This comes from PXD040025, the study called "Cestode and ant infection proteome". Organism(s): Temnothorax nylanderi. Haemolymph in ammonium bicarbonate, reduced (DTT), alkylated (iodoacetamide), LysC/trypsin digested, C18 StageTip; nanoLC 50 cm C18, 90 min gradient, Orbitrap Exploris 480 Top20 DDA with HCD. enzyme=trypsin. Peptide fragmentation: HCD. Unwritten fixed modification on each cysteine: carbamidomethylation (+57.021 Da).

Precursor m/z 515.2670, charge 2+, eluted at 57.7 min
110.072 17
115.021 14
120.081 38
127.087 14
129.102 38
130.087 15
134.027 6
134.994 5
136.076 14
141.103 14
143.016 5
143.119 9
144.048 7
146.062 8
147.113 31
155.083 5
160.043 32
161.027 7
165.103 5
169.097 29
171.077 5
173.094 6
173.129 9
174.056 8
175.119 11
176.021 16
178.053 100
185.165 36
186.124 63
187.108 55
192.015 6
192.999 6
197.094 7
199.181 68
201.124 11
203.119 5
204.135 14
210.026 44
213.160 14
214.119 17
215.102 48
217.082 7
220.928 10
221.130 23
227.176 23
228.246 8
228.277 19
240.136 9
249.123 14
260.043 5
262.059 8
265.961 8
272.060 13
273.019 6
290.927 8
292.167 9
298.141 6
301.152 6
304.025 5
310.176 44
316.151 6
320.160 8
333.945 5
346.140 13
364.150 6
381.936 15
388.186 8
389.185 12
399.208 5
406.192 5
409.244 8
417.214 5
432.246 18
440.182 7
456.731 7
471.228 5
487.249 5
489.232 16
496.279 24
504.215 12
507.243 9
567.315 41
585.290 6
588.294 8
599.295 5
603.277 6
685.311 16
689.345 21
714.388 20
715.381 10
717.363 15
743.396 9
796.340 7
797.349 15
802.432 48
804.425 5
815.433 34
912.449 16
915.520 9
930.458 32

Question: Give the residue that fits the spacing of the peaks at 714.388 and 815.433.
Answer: The observed gap, 101.045, agrees with the residue mass of threonine (T), 101.048.

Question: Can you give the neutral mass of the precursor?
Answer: 1028.519 Da; that is (m/z − 1.00728) times 2.

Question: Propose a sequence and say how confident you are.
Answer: VDTFASVYK
Certainty: high, 99%
Competing matches: none

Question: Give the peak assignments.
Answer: 147.113 = y_1; 310.176 = y_2; 409.244 = y_3; 496.279 = y_4; 567.315 = y_5; 714.388 = y_6; 815.433 = y_7; 930.458 = y_8; 215.102 = b_2; 316.151 = b_3; 129.102 = y_1-H2O; 130.087 = y_1-NH3; 292.167 = y_2-H2O; 912.449 = y_8-H2O; 456.731 = y_8-H2O(2+); 197.094 = b_2-H2O; 298.141 = b_3-H2O; 603.277 = b_6-H2O; 187.108 = a_2; 320.160 = int. TFA; 346.140 = int. DTF-H2O; 364.150 = int. DTF; 120.081 = imm F; 136.076 = imm Y

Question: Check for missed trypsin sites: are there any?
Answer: Zero.

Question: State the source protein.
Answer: 40S ribosomal protein S7 (LOC112459549, A0A6J1QCQ0, Temnothorax curvispinosus), residues 174 to 182; number of other genes with the same peptide: 3.